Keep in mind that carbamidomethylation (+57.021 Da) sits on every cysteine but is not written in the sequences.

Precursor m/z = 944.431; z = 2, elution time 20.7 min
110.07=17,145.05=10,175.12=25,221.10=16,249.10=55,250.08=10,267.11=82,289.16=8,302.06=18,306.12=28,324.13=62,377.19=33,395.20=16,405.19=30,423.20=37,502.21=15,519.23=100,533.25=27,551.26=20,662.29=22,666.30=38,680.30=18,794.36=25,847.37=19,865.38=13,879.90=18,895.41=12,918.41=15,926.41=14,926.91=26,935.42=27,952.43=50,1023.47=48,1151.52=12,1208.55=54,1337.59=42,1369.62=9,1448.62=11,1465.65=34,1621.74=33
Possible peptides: {"EHGVQEGQAGTGAFPSCR": "99%"}
Molecular formula: C77H118N26O28S | Calculated monoisotopic mass: 1886.8330 Da | Explained intensity: 87% | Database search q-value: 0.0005 | Measured neutral mass: 1886.847 Da | Stretches of unproven order: G7-Q8, G12-A13, P15-C17
Explained peaks: 175.12 y1, 519.23 y4, 666.30 y5, 794.36 y7, 895.41 y8, 952.43 y9, 1023.47 y10, 1208.55 y12, 1337.59 y13, 1465.65 y14, 1621.74 y16, 879.90 y17^2, 267.11 b2, 324.13 b3, 423.20 b4, 551.26 b5, 680.30 b6, 865.38 b8, 1369.62 b14, 502.21 y4-NH3, 1448.62 y14-NH3, 249.10 b2-H2O, 306.12 b3-H2O, 405.19 b4-H2O, 533.25 b5-H2O, 662.29 b6-H2O, 847.37 b8-H2O, 918.41 b9-H2O, 395.20 a4, 935.42 parent-H2O^2, 110.07 immonium H

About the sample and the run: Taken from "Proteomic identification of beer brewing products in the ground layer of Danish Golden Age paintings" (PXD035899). Sample details: material: painting ground layer (canvas). For digestion, trypsin was used. For these measurements the instrument was Q Exactive HF and fragmentation was done by HCD.